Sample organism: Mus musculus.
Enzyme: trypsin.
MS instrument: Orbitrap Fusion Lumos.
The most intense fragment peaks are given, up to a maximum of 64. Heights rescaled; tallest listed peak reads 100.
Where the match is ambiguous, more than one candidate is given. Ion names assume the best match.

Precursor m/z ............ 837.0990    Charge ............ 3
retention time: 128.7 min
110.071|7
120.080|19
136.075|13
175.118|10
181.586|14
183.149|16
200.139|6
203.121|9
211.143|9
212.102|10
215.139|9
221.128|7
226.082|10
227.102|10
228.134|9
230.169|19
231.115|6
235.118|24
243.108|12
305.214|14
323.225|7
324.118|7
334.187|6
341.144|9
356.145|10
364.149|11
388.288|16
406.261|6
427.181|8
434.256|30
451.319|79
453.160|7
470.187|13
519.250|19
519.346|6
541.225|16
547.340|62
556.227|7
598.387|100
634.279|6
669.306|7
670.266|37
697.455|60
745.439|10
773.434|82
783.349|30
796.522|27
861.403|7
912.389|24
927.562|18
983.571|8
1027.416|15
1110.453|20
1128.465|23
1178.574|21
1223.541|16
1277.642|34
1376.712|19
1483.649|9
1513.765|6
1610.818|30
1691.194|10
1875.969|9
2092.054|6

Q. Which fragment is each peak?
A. 120.080 imm. F | 200.139 int LN-CO | 203.121 int VM-CO | 212.102 b2 | 215.139 int TL | 227.102 int PE | 228.134 int LN | 231.115 int VM | 243.108 int NQ | 305.214 whole tag | 324.118 b3-NH3 | 341.144 b3 | 356.145 int PEE | 427.181 int PEEA | 451.319 y1 | 453.160 b4-NH3 | 470.187 b4 | 541.225 b5 | 556.227 int PEEAE | 598.387 y2 | 669.306 int PEEAEL | 670.266 b6 | 697.455 y3 | 783.349 b7 | 796.522 y4 | 912.389 b8 | 927.562 y5 | 1027.416 b9 | 1110.453 b10-H2O | 1128.465 b10 | 1223.541 b11-H2O | 1483.649 b13

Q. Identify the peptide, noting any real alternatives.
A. NPEEAELEDTLNQVMVVFK(+304.21)
ID confidence: 99%